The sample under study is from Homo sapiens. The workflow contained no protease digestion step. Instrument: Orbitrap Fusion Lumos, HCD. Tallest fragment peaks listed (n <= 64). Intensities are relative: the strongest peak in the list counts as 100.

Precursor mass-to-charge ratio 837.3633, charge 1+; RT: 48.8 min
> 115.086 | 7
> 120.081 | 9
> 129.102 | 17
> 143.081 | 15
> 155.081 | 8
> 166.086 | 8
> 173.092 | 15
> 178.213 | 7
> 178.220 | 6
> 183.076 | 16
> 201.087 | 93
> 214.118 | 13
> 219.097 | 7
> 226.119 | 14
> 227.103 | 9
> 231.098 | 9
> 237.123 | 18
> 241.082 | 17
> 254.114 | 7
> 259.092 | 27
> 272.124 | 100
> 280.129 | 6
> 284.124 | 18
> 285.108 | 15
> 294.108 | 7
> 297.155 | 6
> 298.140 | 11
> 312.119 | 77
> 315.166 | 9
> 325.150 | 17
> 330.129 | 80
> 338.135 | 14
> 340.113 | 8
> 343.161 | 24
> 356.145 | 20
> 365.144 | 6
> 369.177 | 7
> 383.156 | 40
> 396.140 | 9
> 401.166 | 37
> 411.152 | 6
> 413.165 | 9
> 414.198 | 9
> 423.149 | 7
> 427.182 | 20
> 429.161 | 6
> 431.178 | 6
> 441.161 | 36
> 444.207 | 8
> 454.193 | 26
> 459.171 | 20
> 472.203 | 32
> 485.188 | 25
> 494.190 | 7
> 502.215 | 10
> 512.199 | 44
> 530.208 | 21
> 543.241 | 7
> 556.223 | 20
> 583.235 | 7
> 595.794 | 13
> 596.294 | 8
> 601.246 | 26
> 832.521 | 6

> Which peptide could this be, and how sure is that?
EEAEAAAF 99%

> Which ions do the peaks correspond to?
[(120.081, "imm(F)"), (166.086, "y1"), (214.118, "int AAA"), (231.098, "a2"), (237.123, "y2"), (254.114, "int AEA-H2O"), (259.092, "b2"), (272.124, "int AEA"), (330.129, "b3"), (343.161, "int AEAA"), (401.166, "int EAEA"), (431.178, "a4"), (441.161, "b4-H2O"), (459.171, "b4"), (502.215, "a5"), (512.199, "b5-H2O"), (530.208, "b5"), (583.235, "b6-H2O"), (601.246, "b6")]

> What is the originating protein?
PALM2-AKAP2 fusion protein (PALM2AKAP2, Q9Y2D5), residues 839 to 846; it is shared, with other genes numbering 1.

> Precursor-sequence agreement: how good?
Since the calculated m/z is 837.3625, the error works out to +1.0 ppm.